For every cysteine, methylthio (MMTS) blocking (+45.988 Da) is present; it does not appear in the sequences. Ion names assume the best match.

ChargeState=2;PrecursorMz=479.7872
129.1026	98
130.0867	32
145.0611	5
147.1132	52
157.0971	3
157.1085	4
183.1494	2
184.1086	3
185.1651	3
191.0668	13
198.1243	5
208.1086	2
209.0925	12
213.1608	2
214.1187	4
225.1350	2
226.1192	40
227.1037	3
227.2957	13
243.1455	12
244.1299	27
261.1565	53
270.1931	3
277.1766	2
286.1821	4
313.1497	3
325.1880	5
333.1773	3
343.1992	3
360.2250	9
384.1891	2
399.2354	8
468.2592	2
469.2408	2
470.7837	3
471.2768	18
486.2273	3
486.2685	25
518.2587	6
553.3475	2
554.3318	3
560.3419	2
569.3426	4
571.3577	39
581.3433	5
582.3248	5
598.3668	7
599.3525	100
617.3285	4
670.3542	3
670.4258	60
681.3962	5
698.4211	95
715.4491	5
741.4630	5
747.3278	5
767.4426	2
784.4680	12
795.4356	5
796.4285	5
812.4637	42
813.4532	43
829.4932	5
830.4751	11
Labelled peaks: 147.11 (y1 +K), 261.16 (y2 +N), 360.23 (y3 +V), 560.34 (y5 +SI), 270.19 (b2 +RI), 399.24 (b3 +E), 486.27 (b4 +S), 599.35 (b5 +I), 698.42 (b6 +V), 812.46 (b7 +N), 129.10 (y1-H2O), 130.09 (y1-NH3), 243.15 (y2-H2O), 244.13 (y2-NH3), 343.20 (y3-NH3), 468.26 (b4-H2O), 469.24 (b4-NH3), 581.34 (b5-H2O), 582.32 (b5-NH3), 681.40 (b6-NH3), 795.44 (b7-NH3), 571.36 (a5), 670.43 (a6), 784.47 (a7), 470.78 (p-H2O²⁺), 471.28 (p-NH3²⁺), 185.17 (internal-IV-CO), 213.16 (internal-IV), 214.12 (internal-VN)
Candidates:
- RIESIVNK (0.95)
Formula: C41H75N13O13
Matched intensity: 75%
Measured neutral mass: 957.560 Da

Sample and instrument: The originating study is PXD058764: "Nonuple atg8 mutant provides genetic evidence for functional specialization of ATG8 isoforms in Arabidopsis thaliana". Sample from Arabidopsis thaliana. Sample details: strain: Col-0; material: seedlings, 7-day-old; extract: streptavidin pull-down of biotinylated proteins, on-bead trypsin digest. Digestion was done with trypsin. Precursors were fragmented using HCD; instrument: Orbitrap Exploris 480.